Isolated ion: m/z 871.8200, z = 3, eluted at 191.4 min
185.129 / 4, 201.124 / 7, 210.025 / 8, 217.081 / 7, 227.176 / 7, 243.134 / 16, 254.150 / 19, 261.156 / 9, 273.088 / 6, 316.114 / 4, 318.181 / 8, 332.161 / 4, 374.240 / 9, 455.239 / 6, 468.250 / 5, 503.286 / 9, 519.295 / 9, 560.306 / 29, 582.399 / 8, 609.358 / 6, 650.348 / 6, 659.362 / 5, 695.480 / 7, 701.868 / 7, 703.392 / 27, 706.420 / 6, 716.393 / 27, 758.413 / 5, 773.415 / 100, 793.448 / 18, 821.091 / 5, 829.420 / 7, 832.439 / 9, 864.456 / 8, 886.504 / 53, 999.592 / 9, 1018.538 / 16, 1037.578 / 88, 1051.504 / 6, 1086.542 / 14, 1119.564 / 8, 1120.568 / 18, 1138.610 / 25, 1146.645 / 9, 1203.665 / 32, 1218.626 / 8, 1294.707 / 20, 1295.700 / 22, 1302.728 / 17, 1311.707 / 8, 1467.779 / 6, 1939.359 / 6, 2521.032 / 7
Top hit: GKILAVIGDEDTVVGFLLGGVGELNK (prob. 99%)
Formula: C118H197N29O37 | Calculated monoisotopic mass: 2612.4425 Da | Bonds covered: 14 of 25 | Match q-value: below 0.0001 | From protein: Probable V-type proton ATPase subunit F (vha-9, Q23680) | Residues: 7-32 | Species: Caenorhabditis elegans | Neutral mass: 2612.438 Da | Order not fixed by the main ion series: G1-V6, G8-V13, N25-K26
Annotation:
LA internal: 185.129
TV internal: 201.124
DT internal: 217.081
IL internal: 227.176
EL internal: 243.134
y2: 261.156
GFL internal: 318.181
y3: 374.240
y4: 503.286
y5: 560.306
b6: 582.399
y6: 659.362
b7: 695.480
y7: 716.393
y8: 773.415
y9: 886.504
y10: 999.592
y11: 1146.645
y12: 1203.665
b13-NH3: 1294.707
b13-NH3 M+1: 1295.700
y13: 1302.728
b13: 1311.707
b15: 1467.779

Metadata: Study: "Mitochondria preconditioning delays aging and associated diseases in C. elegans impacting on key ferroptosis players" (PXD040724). Sample from Caenorhabditis elegans. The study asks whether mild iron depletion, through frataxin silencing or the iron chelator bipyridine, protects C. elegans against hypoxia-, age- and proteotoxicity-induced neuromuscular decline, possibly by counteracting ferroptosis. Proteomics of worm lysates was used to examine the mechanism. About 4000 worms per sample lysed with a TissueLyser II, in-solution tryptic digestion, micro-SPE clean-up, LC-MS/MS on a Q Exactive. Sample details: material: whole worms; extract: tryptic digest of worm lysate. Digestion: trypsin. The mass spectrometer was Q Exactive.